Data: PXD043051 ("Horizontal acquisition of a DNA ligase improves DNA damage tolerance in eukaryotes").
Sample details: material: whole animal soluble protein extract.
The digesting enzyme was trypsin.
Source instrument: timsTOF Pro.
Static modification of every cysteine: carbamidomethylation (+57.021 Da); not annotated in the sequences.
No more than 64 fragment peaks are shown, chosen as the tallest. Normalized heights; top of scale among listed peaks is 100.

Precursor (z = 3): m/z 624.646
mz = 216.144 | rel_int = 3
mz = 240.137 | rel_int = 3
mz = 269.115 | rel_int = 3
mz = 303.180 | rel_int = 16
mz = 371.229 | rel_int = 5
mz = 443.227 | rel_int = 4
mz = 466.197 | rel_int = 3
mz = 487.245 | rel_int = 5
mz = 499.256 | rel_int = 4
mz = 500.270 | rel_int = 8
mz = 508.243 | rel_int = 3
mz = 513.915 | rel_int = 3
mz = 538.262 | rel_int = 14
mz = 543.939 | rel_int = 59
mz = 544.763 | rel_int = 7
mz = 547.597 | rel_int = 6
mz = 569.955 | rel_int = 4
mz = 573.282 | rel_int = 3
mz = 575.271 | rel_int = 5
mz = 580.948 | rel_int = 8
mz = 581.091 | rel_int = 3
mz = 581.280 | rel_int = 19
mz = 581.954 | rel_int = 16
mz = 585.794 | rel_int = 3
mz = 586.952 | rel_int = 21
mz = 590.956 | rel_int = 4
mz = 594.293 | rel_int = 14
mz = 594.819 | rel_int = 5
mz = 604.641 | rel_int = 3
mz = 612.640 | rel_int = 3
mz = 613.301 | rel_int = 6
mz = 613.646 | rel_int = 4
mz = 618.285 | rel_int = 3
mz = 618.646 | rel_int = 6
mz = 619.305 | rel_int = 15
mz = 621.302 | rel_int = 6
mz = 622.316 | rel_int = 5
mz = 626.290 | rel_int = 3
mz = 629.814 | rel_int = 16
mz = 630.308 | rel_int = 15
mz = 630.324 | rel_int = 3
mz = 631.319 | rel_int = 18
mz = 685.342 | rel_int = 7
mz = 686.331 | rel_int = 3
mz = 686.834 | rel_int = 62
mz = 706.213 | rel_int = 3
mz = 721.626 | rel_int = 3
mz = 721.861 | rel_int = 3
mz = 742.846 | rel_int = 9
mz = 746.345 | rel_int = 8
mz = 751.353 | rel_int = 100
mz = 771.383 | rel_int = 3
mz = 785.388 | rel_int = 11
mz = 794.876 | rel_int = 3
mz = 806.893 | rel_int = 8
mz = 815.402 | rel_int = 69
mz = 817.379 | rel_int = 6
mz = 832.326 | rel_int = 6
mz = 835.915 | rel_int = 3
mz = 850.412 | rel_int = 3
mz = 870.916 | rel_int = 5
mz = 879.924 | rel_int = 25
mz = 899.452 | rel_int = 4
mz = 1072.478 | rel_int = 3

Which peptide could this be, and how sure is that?
LEKENAVDRADQAEQR
Assignment confidence: 0.99
Alternatives: none

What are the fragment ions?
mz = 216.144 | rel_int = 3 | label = unassigned
mz = 240.137 | rel_int = 3 | label = unassigned
mz = 269.115 | rel_int = 3 | label = unassigned
mz = 303.180 | rel_int = 16 | label = y2
mz = 371.229 | rel_int = 5 | label = b3
mz = 443.227 | rel_int = 4 | label = internal-KENA
mz = 466.197 | rel_int = 3 | label = unassigned
mz = 487.245 | rel_int = 5 | label = y8^2+
mz = 499.256 | rel_int = 4 | label = unassigned
mz = 500.270 | rel_int = 8 | label = b4
mz = 508.243 | rel_int = 3 | label = unassigned
mz = 513.915 | rel_int = 3 | label = unassigned
mz = 538.262 | rel_int = 14 | label = unassigned
mz = 543.939 | rel_int = 59 | label = y14^3+
mz = 544.763 | rel_int = 7 | label = y9^2+
mz = 547.597 | rel_int = 6 | label = unassigned
mz = 569.955 | rel_int = 4 | label = unassigned
mz = 573.282 | rel_int = 3 | label = unassigned
mz = 575.271 | rel_int = 5 | label = unassigned
mz = 580.948 | rel_int = 8 | label = unassigned
mz = 581.091 | rel_int = 3 | label = unassigned
mz = 581.280 | rel_int = 19 | label = unassigned
mz = 581.954 | rel_int = 16 | label = unassigned
mz = 585.794 | rel_int = 3 | label = unassigned
mz = 586.952 | rel_int = 21 | label = y15^3+
mz = 590.956 | rel_int = 4 | label = unassigned
mz = 594.293 | rel_int = 14 | label = y10^2+
mz = 594.819 | rel_int = 5 | label = unassigned
mz = 604.641 | rel_int = 3 | label = unassigned
mz = 612.640 | rel_int = 3 | label = unassigned
mz = 613.301 | rel_int = 6 | label = y5-H2O
mz = 613.646 | rel_int = 4 | label = unassigned
mz = 618.285 | rel_int = 3 | label = unassigned
mz = 618.646 | rel_int = 6 | label = parent-H2O^3+
mz = 619.305 | rel_int = 15 | label = unassigned
mz = 621.302 | rel_int = 6 | label = b11^2+
mz = 622.316 | rel_int = 5 | label = unassigned
mz = 626.290 | rel_int = 3 | label = unassigned
mz = 629.814 | rel_int = 16 | label = y11^2+
mz = 630.308 | rel_int = 15 | label = unassigned
mz = 630.324 | rel_int = 3 | label = unassigned
mz = 631.319 | rel_int = 18 | label = y5
mz = 685.342 | rel_int = 7 | label = b6
mz = 686.331 | rel_int = 3 | label = unassigned
mz = 686.834 | rel_int = 62 | label = y12^2+
mz = 706.213 | rel_int = 3 | label = unassigned
mz = 721.626 | rel_int = 3 | label = unassigned
mz = 721.861 | rel_int = 3 | label = unassigned
mz = 742.846 | rel_int = 9 | label = y13-NH3^2+
mz = 746.345 | rel_int = 8 | label = y6
mz = 751.353 | rel_int = 100 | label = y13^2+
mz = 771.383 | rel_int = 3 | label = unassigned
mz = 785.388 | rel_int = 11 | label = b14^2+
mz = 794.876 | rel_int = 3 | label = unassigned
mz = 806.893 | rel_int = 8 | label = y14-NH3^2+
mz = 815.402 | rel_int = 69 | label = y14^2+
mz = 817.379 | rel_int = 6 | label = y7
mz = 832.326 | rel_int = 6 | label = unassigned
mz = 835.915 | rel_int = 3 | label = unassigned
mz = 850.412 | rel_int = 3 | label = unassigned
mz = 870.916 | rel_int = 5 | label = y15-H2O^2+
mz = 879.924 | rel_int = 25 | label = y15^2+
mz = 899.452 | rel_int = 4 | label = b8
mz = 1072.478 | rel_int = 3 | label = unassigned